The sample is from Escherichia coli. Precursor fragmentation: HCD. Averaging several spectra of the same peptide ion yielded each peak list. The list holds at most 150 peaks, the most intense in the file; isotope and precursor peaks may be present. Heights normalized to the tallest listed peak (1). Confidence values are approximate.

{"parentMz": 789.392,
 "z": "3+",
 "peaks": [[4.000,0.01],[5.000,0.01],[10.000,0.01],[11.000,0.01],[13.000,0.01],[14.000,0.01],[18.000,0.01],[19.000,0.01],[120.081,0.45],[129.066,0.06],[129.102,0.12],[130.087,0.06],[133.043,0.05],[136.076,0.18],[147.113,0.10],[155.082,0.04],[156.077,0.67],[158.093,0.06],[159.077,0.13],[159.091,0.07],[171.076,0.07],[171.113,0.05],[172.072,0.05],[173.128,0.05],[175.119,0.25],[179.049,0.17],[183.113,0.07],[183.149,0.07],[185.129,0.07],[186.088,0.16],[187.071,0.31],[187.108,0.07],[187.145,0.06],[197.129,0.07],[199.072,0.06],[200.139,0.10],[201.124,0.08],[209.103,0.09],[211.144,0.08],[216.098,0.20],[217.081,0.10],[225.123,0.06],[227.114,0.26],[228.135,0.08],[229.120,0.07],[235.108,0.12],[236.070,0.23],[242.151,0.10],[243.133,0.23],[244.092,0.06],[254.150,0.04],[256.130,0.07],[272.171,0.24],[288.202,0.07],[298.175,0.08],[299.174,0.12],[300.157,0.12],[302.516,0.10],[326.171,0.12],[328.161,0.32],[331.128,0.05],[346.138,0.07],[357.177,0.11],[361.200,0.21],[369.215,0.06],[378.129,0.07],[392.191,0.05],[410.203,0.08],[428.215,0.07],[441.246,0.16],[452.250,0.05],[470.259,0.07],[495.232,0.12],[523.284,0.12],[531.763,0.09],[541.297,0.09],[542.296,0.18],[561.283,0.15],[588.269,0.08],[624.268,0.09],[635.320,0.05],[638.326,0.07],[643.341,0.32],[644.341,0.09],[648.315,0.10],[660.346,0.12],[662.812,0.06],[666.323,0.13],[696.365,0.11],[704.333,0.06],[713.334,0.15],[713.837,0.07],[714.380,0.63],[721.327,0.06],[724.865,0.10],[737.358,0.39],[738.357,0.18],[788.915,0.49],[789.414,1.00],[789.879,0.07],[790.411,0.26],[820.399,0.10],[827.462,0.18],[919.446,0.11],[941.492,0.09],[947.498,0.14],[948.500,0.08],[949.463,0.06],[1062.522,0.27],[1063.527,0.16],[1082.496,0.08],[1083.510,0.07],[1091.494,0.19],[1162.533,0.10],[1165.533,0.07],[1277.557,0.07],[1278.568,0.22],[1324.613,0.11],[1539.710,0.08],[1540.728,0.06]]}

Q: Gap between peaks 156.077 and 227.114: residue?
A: The step is 71.037; alanine (A) has residue mass 71.037 and matches it.

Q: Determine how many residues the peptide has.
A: A total of 22 residues.

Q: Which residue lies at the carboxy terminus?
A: It is histidine (H).

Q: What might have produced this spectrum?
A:
1. IENATHAPLDFDTNIATTITAH	confident, 99%

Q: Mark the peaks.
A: 120.081 immonium F, 156.077 y1, 158.093 NA-CO internal, 183.149 PL-CO internal, 185.129 IA internal, 186.088 NA internal, 199.072 DT-H2O internal, 200.139 NI-CO internal, 201.124 LD-CO internal, 209.103 y2-H2O, 211.144 PL internal, 216.098 TN internal, 217.081 DT internal, 225.123 b2-H2O, 227.114 y2, 228.135 NI internal, 229.120 LD internal, 243.133 b2, 244.092 EN internal, 299.174 NIA internal, 326.171 PLD internal, 328.161 y3, 331.128 DTN internal, 357.177 b3, 378.129 DFD internal, 410.203 b4-H2O, 428.215 b4, 441.246 y4, 531.763 b10^2, 542.296 y5, 588.269 PLDFD internal, 638.326 a6, 643.341 y6, 644.341 y6 iso1, 648.315 b6-H2O, 662.812 b12^2, 666.323 b6, 696.365 y7-H2O, 704.333 b13-H2O^2, 713.334 b13^2, 713.837 b13^2 iso1, 714.380 y7, 737.358 b7, 738.357 b7 iso1, 827.462 y8, 947.498 b9, 948.500 b9 iso1, 1062.522 b10, 1063.527 b10 iso1, 1324.613 b12, 1539.710 b14, 1540.728 b14 iso1

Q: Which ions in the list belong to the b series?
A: b2, b3, b4, b6, b7, b9, b10, b12, b13 and b14.